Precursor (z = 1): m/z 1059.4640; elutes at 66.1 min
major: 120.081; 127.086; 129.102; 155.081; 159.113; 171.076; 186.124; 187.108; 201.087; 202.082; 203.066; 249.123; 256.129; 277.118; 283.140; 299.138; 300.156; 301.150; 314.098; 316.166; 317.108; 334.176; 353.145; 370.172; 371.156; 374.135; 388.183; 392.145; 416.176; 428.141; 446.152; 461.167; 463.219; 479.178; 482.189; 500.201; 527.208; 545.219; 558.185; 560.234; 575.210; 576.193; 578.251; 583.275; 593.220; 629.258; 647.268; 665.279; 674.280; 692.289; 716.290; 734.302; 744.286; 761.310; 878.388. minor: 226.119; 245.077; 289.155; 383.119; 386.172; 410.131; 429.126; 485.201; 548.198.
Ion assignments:
b2 +SV	187.108
b3 +F	334.176
b4 +E	463.219
b5 +D	578.251
b6 +S	665.279
b8 +NV	878.388
b5-H2O	560.234
b6-H2O	647.268
b7-H2O	761.310
a2	159.113
internal-SNV-H2O	283.140
internal-SNV	301.150
internal-DSN	317.108
internal-FED-H2O	374.135
internal-FED	392.145
internal-DSNV	416.176
internal-EDSN	446.152
internal-FEDS	479.178
imm(F)	120.081
Shortlist:
#1 SVFEDSNVY | confident
Modifications: none | Chemical formula: C47H66N10O18 | Theoretical neutral mass: 1058.4557 Da | Error: +1.0 ppm | Bonds covered: 6 of 8 | Source protein: N-lysine methyltransferase SMYD2 (SMYD2, Q9NRG4) | Protein positions: 330-338 | Organism: Homo sapiens | Neutral mass: 1058.457 Da

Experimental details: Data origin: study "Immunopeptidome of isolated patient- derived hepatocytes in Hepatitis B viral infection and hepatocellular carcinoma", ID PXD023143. Derived from Homo sapiens. Digestion: none; peptides measured without protease treatment. Acquisition: HCD on Orbitrap Fusion Lumos.